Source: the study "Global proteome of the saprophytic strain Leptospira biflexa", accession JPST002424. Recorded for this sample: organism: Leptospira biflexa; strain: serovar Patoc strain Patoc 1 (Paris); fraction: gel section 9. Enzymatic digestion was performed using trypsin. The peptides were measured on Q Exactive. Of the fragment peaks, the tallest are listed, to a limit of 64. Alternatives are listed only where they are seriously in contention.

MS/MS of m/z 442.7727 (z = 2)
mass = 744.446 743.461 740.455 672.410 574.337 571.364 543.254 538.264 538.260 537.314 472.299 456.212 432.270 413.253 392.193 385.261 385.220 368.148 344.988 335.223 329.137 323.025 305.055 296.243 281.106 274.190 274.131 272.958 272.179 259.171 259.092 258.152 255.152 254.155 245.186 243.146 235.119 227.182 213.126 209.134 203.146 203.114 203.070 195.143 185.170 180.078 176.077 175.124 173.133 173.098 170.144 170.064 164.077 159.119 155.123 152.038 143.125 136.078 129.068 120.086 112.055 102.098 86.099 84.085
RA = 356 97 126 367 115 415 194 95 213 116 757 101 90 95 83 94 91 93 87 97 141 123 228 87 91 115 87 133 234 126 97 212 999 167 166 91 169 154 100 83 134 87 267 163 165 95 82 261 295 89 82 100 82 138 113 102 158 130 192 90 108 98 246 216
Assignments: y1+ (175.124) | y2+ (272.179) | y3+ (385.261) | y4+ (472.299) | b4+ (413.253) | y2-NH3+ (255.152) | a2+ (185.170) | L/I immonium (86.099)
Sequence: LVEASIPR (confident, 99%)
Mods: none | Molecular formula: C39H69N11O12 | Error: +20.5 ppm | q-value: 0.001 | Order not shown by the fragments: L1-A4